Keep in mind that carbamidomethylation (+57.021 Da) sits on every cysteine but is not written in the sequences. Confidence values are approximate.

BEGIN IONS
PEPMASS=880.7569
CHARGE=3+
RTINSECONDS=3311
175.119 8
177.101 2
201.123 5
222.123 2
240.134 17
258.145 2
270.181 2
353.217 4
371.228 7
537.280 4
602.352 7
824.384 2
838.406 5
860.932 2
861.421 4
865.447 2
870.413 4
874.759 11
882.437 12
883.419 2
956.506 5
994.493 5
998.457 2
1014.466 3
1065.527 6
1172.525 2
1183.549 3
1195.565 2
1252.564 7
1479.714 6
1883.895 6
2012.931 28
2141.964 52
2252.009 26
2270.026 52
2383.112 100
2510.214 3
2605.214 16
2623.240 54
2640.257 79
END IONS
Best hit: EKLQEEM(+31.99)LQREEAENTLQSFR
Confidence: high
Lower-ranked matches: none in contention
PTMs: dioxidation on M7
Mass error: -0.3 ppm
Cleavages seen: 12 of 20
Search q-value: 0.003
Protein's organism: Homo sapiens
Measured neutral mass: 2639.249 Da
Order not shown by the fragments: E1-K2, L8-Q9, R10-E12, N15-L17, Q18-F20
Fragment matches:
* 175.119 = y1
* 240.134 = b2-H2O
* 258.145 = b2
* 353.217 = b3-H2O
* 371.228 = b3
* 537.280 = y4
* 860.932 = y14++
* 865.447 = y7
* 874.759 = prec-H2O+++
* 994.493 = y8
* 998.457 = y16-NH3++
* 1065.527 = y9
* 1183.549 = y19-NH3++
* 1479.714 = y12
* 1883.895 = y15
* 2012.931 = y16
* 2141.964 = y17
* 2252.009 = y18-H2O
* 2270.026 = y18
* 2383.112 = y19
* 2640.257 = prec

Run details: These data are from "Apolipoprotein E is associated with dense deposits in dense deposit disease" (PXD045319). The sample was prepared from Homo sapiens. Experimental condition: material: laser-microdissected glomeruli (FFPE kidney biopsy); clinical group: dense deposit disease. Proteins were subjected to digestion with trypsin.